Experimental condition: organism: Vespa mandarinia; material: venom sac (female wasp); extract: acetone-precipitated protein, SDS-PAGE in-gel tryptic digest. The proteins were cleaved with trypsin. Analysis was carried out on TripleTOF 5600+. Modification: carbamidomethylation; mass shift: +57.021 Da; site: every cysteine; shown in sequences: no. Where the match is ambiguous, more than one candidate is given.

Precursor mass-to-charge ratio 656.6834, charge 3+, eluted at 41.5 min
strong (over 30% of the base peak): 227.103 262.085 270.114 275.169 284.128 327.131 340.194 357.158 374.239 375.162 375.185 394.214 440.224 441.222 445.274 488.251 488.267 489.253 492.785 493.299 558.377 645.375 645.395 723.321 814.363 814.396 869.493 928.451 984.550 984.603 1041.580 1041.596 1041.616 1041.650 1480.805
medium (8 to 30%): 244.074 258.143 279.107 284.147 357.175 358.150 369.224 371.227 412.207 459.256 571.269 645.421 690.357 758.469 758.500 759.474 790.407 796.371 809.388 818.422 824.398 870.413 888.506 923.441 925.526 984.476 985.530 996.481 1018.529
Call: CTLIPGDGIGPEISIAVQK (prob. 99%)
PTMs: only the fixed ones
Formula: C86H146N22O28S
Calculated monoisotopic mass: 1967.0398 Da
Observed mass: 1967.028 Da
Peaks accounted for: 244.074 = b(2)-H2O+ | 258.143 = y(2)-NH3+ | 262.085 = b(2)+ | 275.169 = y(2)+ | 357.158 = b(3)-H2O+ | 371.227 = y(7)-NH3++ | 374.239 = y(3)+ | 375.162 = b(3)+ | 445.274 = y(4)+ | 488.251 = b(4)+ | 492.785 = y(9)++ | 645.395 = y(6)+ | 758.469 = y(7)+ | 796.371 = b(8)-H2O+ | 814.363 = b(8)+ | 869.493 = y(8)-H2O+ | 984.476 = b(10)+ | 984.550 = y(9)+ | 1041.596 = y(10)+ | 1480.805 = y(15)+